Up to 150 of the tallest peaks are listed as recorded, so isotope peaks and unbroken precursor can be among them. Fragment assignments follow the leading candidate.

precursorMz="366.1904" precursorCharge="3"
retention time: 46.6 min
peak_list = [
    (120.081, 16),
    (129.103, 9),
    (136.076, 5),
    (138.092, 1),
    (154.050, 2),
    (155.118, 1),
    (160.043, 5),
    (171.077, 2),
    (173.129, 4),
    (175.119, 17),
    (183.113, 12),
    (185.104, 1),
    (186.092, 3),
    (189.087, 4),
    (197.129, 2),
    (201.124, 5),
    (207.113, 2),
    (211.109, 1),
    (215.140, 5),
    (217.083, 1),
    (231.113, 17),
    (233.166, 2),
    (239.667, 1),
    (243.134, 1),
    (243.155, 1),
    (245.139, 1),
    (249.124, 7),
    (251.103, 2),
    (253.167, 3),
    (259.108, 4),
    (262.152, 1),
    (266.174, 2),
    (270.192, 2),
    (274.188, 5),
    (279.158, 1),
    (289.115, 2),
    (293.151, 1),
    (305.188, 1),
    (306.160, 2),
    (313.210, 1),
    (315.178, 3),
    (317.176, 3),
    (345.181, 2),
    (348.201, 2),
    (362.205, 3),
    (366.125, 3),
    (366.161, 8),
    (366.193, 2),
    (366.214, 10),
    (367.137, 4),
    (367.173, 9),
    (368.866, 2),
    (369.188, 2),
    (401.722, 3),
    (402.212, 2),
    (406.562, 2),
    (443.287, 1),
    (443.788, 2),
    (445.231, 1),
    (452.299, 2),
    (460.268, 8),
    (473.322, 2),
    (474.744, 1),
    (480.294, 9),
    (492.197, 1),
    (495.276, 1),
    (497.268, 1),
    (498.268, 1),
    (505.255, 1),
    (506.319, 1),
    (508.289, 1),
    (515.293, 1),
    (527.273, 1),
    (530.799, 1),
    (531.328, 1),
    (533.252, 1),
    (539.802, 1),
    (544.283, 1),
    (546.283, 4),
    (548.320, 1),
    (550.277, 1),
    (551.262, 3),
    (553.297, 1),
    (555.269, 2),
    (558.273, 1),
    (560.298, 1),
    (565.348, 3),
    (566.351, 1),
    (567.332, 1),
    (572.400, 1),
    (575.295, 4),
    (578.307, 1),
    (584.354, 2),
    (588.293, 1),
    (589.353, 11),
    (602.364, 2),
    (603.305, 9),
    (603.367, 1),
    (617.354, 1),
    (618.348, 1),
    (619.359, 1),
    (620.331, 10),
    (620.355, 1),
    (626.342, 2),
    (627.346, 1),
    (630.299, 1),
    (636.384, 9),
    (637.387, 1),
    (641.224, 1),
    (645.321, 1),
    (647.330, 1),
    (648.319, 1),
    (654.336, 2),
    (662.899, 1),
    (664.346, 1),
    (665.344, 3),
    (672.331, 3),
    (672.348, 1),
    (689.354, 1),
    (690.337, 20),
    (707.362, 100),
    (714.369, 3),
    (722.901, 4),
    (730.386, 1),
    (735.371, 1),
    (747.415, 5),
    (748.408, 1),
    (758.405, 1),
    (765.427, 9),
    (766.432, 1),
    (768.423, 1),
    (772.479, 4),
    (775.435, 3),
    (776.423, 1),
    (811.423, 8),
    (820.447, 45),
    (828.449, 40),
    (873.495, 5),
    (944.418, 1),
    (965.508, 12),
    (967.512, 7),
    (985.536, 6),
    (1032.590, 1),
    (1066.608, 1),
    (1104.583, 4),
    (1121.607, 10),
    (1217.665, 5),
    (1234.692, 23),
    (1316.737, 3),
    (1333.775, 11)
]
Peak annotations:
* 175.119 = y_1
* 306.160 = y_2
* 620.331 = y_5
* 707.362 = y_6
* 820.447 = y_7
* 967.512 = y_8
* 445.231 = y_3-17
* 546.283 = y_4-17
* 603.305 = y_5-17
* 689.354 = y_6-18
* 690.337 = y_6-17
* 345.181 = y_6-18^2
* 401.722 = y_7-18^2
* 402.212 = y_7-17^2
* 259.108 = b_2-18
* 249.124 = a_2
* 362.205 = a_3
* 366.193 = prec^3
* 173.129 = internal IS-28
* 183.113 = internal IS-18
* 201.124 = internal IS
* 315.178 = internal GTR
* 120.081 = imm(F)
First choice: EFISGTRMR, probability 99%
Mods: none
Chemical formula: C46H77N15O14S
Explained intensity: 42%
Backbone bonds with an ion: 6 of 8
From protein: Bifunctional 3'-phosphoadenosine 5'-phosphosulfate synthase 1 (PAPSS1, O43252)
Species: Homo sapiens
Precursor neutral mass: 1095.549 Da
Apparently also in the isolation window: EVLRHPRDWVR, charge 4, m/z 366.46; its peaks: y_2 274.188, y_3 460.268, y_4 575.295, y_6 828.449, y_7 965.508, y_8 1121.607, y_9 1234.692

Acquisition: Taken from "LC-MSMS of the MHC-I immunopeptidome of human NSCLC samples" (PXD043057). This one is from Homo sapiens. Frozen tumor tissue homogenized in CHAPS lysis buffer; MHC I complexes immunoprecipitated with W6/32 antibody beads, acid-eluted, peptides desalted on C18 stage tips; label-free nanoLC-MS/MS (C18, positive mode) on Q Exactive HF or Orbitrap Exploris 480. Sample details: material: lung tumor tissue; clinical group: non-small cell lung carcinoma; extract: MHC class I immunoprecipitation (W6/32), eluted peptides. Peptides analyzed as is, no protease digest.